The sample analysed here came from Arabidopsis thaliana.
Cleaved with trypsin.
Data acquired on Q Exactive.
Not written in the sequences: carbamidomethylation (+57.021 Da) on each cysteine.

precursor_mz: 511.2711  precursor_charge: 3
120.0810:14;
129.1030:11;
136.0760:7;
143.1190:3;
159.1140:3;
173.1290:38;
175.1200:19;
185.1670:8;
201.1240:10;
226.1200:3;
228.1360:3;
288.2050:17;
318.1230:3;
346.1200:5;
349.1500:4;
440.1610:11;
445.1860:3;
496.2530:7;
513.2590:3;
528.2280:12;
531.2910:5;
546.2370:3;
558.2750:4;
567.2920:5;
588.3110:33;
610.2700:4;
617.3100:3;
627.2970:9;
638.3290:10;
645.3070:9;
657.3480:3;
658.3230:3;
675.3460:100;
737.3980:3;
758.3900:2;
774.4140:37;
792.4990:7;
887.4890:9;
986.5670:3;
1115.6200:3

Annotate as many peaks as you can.
675.3460,y6
173.1290,a2
774.4140,y7
588.3110,y5
175.1200,y1
288.2050,y2
528.2280,b6-H2O
201.1240,b2
645.3070,b7
627.2970,b7-H2O
531.2910,y4
346.1200,int. GCGA
658.3230,y6-NH3
617.3100,a7
546.2370,b6
986.5670,y9
228.1360,int. GAV
758.3900,b8

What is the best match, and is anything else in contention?
* SLGCGAVLVSGNELR: 0.99

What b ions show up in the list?
b2, b6, b7 and b8.

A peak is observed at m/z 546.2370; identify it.
m/z 546.2370: b6, the first 6 residues (SLGCGA), charge 1+.

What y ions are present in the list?
y1, y2, y4, y5, y6, y7 and y9.

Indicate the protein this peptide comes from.
Diaminopimelate decarboxylase 1, chloroplastic (LYSA1, Q949X7), residues 138 to 152; number of other genes with the same peptide: 4.